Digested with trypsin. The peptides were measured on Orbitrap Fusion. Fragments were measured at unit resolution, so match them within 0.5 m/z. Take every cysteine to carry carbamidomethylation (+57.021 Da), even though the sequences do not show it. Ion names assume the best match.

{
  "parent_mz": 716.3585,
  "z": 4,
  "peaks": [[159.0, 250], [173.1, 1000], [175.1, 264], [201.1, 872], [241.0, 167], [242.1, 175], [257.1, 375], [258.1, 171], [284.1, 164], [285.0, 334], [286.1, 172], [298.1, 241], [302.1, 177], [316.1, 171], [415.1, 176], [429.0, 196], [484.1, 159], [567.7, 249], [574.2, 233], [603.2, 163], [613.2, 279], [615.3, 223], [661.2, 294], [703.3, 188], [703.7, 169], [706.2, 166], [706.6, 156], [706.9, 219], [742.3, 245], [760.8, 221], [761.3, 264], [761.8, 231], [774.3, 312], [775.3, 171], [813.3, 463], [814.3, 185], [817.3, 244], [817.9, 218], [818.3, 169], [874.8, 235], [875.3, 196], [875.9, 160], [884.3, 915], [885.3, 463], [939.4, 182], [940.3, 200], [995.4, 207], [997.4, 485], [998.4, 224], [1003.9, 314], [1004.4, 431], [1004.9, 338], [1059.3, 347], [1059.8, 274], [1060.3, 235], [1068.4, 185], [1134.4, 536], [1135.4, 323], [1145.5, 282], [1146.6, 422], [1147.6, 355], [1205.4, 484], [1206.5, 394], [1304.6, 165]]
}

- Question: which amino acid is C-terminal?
  R, arginine.

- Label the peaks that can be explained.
  m/z 175.1: y1
m/z 613.2: y5
m/z 742.3: y6
m/z 813.3: y7
m/z 884.3: y8
m/z 997.4: y9
m/z 1134.4: y10
m/z 567.7: y10^2+
m/z 1205.4: y11
m/z 603.2: y11^2+
m/z 1304.6: y12
m/z 703.3: y13^2+
m/z 761.3: y14^2+
m/z 817.3: y15^2+
m/z 874.8: y16^2+
m/z 939.4: y17^2+
m/z 1004.4: y18^2+
m/z 1068.4: y19^2+
m/z 201.1: b2
m/z 415.1: b4
m/z 615.3: b6
m/z 484.1: b5-H2O
m/z 173.1: a2
m/z 814.3: y7 isotope
m/z 885.3: y8 isotope
m/z 998.4: y9 isotope
m/z 1135.4: y10 isotope
m/z 1206.5: y11 isotope

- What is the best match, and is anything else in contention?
  SLVDSLLQEEDIDTVAHLAAESHVDR (very strong)

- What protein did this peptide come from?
  dTDP-glucose 4,6-dehydratase (Tery_0957, Q117H8), residues 66 to 91.

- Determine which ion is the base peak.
  Peak at m/z 173.1, assigned a2: the first 2 residues (SL), charge 1+, minus CO.

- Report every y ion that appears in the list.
  y1, y5, y6, y7, y8, y9, y10, y11, y12, y13, y14, y15, y16, y17, y18 and y19.

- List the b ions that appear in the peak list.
  b2, b4 and b6.